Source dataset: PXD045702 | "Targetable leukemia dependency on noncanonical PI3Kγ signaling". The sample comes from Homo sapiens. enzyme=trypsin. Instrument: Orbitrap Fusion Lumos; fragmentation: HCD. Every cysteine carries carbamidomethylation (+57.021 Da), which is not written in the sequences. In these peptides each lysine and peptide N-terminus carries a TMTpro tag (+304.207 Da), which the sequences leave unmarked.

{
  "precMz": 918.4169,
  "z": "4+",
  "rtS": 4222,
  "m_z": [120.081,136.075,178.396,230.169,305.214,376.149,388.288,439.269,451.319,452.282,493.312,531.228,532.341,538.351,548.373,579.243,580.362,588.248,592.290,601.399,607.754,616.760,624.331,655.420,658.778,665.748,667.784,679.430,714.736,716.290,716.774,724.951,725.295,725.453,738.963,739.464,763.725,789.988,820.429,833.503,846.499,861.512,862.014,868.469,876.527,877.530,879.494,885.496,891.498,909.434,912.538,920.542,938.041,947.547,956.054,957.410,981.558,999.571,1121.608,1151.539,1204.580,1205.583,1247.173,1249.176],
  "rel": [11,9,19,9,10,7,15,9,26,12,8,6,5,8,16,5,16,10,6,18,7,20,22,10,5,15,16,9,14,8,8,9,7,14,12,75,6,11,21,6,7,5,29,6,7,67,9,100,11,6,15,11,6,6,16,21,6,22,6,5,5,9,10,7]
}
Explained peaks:
451.319 → y1
580.362 → y2
679.430 → y3
877.530 → y5
439.269 → y5^2+
655.420 → y6^2+
739.464 → y8^2+
493.312 → y8^3+
789.988 → y9^2+
833.503 → y10^2+
862.014 → y11^2+
912.538 → y12^2+
956.054 → y13^2+
999.571 → y14^2+
452.282 → b1
624.331 → b3
947.547 → y13-17^2+
601.399 → internal PAK
120.081 → Imm-F
305.214 → cleaved tag
Matches:
1) FGDS[Phospho]S[Phospho]DS[Phospho]DNGFSSTGSTPAKPTVEK (confidence 0.90)
Modified residues: phosphorylation on S4, phosphorylation on S5 and phosphorylation on S7
Formula: C129[13C]21H238N31[15N]6O62P3
Error: +1.0 ppm
Share of listed intensity explained: 44%
Cleavages seen: 14 of 24
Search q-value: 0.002
Species: Homo sapiens
Order not shown by the fragments: G2-D3, S4-F11, P18-A19, P21-T22